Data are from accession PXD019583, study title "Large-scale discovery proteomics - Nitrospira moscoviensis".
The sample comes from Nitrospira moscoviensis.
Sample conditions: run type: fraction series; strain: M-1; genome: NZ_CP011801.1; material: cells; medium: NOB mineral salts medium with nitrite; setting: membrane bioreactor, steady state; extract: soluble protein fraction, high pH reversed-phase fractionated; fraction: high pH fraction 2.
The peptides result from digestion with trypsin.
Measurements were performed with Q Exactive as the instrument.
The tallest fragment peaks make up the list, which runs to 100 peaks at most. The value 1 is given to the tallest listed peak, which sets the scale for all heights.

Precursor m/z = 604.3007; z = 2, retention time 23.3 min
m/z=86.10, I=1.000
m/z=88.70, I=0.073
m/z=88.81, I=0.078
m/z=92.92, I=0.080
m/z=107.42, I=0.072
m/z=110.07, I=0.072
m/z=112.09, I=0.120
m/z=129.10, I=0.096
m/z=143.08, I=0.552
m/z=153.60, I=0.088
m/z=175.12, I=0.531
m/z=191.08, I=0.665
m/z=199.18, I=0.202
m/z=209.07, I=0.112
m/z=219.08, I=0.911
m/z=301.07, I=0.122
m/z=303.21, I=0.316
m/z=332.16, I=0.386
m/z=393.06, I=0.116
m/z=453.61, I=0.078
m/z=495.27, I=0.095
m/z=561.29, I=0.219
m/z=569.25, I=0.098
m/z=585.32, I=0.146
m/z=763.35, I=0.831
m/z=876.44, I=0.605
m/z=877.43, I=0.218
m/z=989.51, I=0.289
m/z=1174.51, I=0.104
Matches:
* SMILSDEEKR, secure, 99%
Mods: none | Calculated monoisotopic mass: 1206.5914 Da | Error: -3.8 ppm | Bonds covered: 6 of 9 | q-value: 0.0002 | From protein: ATP-dependent zinc metalloprotease FtsH (ftsH, A0A0K2GB75) | Position in protein: 402-411 | Species: Nitrospira moscoviensis
Peak identities: 86.10 Imm-L/I; 219.08 b2+; 763.35 y6+; 191.08 a2+; 876.44 y7+; 175.12 y1+; 332.16 b3+; 303.21 y2+; 989.51 y8+; 561.29 y4+; 112.09 Imm-R-NH3; 495.27 y8++